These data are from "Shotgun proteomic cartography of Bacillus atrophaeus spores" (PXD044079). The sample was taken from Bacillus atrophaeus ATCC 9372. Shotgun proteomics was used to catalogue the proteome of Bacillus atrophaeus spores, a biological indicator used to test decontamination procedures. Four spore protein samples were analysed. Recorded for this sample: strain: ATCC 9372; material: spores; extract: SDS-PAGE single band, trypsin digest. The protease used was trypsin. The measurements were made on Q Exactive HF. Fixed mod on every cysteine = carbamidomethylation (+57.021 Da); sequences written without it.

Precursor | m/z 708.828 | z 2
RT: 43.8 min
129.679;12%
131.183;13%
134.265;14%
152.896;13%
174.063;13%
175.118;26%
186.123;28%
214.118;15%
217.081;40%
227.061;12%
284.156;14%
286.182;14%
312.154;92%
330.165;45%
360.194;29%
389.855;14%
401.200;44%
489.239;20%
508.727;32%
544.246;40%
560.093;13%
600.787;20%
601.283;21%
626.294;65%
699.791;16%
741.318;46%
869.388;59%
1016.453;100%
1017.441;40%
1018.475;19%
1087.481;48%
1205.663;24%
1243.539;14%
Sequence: DTLAFQDHEGQR
Posterior probability: 99%
Modifications: none; Formula: C59H89N19O22; Monoisotopic mass: 1415.6430 Da; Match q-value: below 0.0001; From protein: Hydroquinone-specific extradiol dioxygenase (BATR1942_04115, A0ABN3Z886); Location: 114-125; Organism: Bacillus atrophaeus
Assignments:
129.679;12% "none"
131.183;13% "none"
134.265;14% "none"
152.896;13% "none"
174.063;13% "none"
175.118;26% "y1"
186.123;28% "none"
214.118;15% "none"
217.081;40% "b2"
227.061;12% "none"
284.156;14% "none"
286.182;14% "none"
312.154;92% "b3-H2O"
330.165;45% "b3"
360.194;29% "y3"
389.855;14% "none"
401.200;44% "b4"
489.239;20% "y4"
508.727;32% "y8^2+"
544.246;40% "y9^2+"
560.093;13% "none"
600.787;20% "y10^2+"
601.283;21% "none"
626.294;65% "y5"
699.791;16% "none"
741.318;46% "y6"
869.388;59% "y7"
1016.453;100% "y8"
1017.441;40% "none"
1018.475;19% "none"
1087.481;48% "y9"
1205.663;24% "none"
1243.539;14% "none"